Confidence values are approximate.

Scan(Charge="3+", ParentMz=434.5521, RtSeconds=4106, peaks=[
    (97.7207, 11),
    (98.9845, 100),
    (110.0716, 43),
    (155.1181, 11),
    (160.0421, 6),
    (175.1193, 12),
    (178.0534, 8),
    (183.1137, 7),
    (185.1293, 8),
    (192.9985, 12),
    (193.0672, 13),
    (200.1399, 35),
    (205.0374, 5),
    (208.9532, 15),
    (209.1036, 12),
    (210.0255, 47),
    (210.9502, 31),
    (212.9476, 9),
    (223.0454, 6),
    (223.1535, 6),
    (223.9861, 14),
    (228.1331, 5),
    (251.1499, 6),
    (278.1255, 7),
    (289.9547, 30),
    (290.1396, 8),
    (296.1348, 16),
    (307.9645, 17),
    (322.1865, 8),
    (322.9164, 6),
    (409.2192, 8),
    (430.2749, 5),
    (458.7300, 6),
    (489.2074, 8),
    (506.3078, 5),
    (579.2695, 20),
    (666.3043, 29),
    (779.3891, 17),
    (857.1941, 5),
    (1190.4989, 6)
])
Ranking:
1. NISAHISPC[Carbamidomethyl]FR - 99%
Precursor error: -0.1 ppm; Share of listed intensity explained: 34%; Source protein: Small ribosomal subunit protein uS17 N-terminal domain-containing protein (CHLRE_12g514500v5, A8JHC3); Position in protein: 106-116; Taxon: Chlamydomonas reinhardtii; Precursor neutral mass: 1300.634 Da
Peak annotations:
110.0716,immonium H
200.1399,a2
666.3043,y5
579.2695,y4
779.3891,y6
296.1348,int(SAH)
175.1193,y1
409.2192,int(ISAH)
290.1396,y4(2+)
322.1865,y2
278.1255,int(SAH-H2O)
458.7300,y7(2+)
228.1331,b2

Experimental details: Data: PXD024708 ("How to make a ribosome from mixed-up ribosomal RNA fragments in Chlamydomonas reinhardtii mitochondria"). The sample was prepared from Chlamydomonas reinhardtii. The digestion used trypsin. Spectrometer: Q Exactive.